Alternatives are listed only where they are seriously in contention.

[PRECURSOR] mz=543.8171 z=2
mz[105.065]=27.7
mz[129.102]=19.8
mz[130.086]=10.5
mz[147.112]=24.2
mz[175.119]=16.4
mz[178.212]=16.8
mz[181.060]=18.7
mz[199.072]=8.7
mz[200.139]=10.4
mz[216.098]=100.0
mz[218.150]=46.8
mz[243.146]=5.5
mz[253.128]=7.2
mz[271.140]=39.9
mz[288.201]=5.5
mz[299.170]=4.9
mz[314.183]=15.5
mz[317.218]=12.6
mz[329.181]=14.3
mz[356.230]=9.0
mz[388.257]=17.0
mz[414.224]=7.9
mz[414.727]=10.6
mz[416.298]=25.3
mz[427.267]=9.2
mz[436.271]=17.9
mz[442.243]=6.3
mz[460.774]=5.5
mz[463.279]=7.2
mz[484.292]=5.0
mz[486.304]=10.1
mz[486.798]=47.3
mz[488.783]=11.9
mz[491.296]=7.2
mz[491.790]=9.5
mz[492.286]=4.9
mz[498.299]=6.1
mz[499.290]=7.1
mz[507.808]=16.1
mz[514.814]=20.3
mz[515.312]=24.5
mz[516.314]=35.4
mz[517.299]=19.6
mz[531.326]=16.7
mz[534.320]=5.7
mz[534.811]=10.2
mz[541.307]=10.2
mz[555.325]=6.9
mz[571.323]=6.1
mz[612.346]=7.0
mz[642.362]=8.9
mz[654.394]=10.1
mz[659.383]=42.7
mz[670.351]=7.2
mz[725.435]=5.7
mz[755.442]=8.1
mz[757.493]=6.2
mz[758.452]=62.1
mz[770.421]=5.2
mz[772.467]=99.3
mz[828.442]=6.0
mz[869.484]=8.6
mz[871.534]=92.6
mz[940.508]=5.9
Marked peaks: 129.10 is y1-H2O; 130.09 is y1-NH3; 147.11 is y1; 199.07 is b2-NH3; 200.14 is y2-H2O; 216.10 is b2; 218.15 is y2; 299.17 is internal QAV; 317.22 is y3; 329.18 is b3; 356.23 is internal LK(gg); 388.26 is y4; 436.27 is y7²⁺; 442.24 is internal K(gg)QA; 491.79 is y8-NH3²⁺; 499.29 is y5-NH3; 516.31 is y5; 534.81 is p-H2O²⁺; 541.31 is internal K(gg)QAV; 555.33 is internal LK(gg)QA; 571.32 is b4; 612.35 is internal QLK(gg)Q; 758.45 is y6; 770.42 is b6; 869.48 is b7; 871.53 is y7
ID: SQLK(gg)QAVAK
Confidence in the match: 0.99
Competing matches: none in contention
Modified residues: a diglycine remnant of ubiquitin on K4
Formula: C46H83N15O15
Calculated mass: 1085.6193 Da
Mass error: +0.3 ppm
Matched intensity: 48%
Bonds covered: 7 of 8
Protein match: 26S proteasome non-ATPase regulatory subunit 12 (PSMD12, O00232)
Stretches of unproven order: S1-Q2

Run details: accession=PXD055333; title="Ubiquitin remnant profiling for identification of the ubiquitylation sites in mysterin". Sample from Homo sapiens. Experimental condition: strain: HEK293T; material: cells; genotype: mysterin RING finger and RZ finger mutant (H4014N/H4509A) overexpression; extract: K-ε-GG ubiquitin remnant peptide enrichment. The peptides come from proteins digested with trypsin. For these measurements the instrument was Orbitrap Fusion Lumos and fragmentation was done by HCD.